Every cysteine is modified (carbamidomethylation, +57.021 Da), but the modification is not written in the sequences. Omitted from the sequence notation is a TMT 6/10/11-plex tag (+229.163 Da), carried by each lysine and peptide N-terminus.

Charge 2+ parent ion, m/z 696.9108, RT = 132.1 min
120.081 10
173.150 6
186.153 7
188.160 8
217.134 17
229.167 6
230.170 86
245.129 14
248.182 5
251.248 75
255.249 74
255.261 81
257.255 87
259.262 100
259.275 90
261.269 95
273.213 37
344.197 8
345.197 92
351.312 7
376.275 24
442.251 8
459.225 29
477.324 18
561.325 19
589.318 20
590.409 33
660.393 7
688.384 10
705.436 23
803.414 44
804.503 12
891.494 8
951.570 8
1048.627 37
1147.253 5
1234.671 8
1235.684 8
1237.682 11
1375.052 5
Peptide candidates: {"DPFVDLTK": 0.99}
Theoretical neutral mass: 1391.8066 Da; Intensity explained: 39%; Bond coverage: 7 of 7; Protein's organism: Mytilus galloprovincialis; Residues the ladder does not order: none
Fragment matches: 120.08 is imm(F), 230.17 is whole tag, 344.20 is int. PFV, 345.20 is b1, 376.28 is y1, 442.25 is b2, 459.23 is int. PFVD, 477.32 is y2, 561.33 is a3, 589.32 is b3, 590.41 is y3, 660.39 is a4, 688.38 is b4, 705.44 is y4, 803.41 is b5, 804.50 is y5, 951.57 is y6, 1048.63 is y7

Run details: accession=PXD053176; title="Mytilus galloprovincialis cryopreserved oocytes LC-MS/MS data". Source organism: Mytilus galloprovincialis. Sample details: material: oocytes; multiplexed conditions: seawater control, DMSO 1.5 M, ethylene glycol 1.5 M, each cryoprotectant with flash freezing or monitored slow freezing; fraction: 4. Protease for the digest: trypsin. Spectra were acquired on LTQ Orbitrap Elite.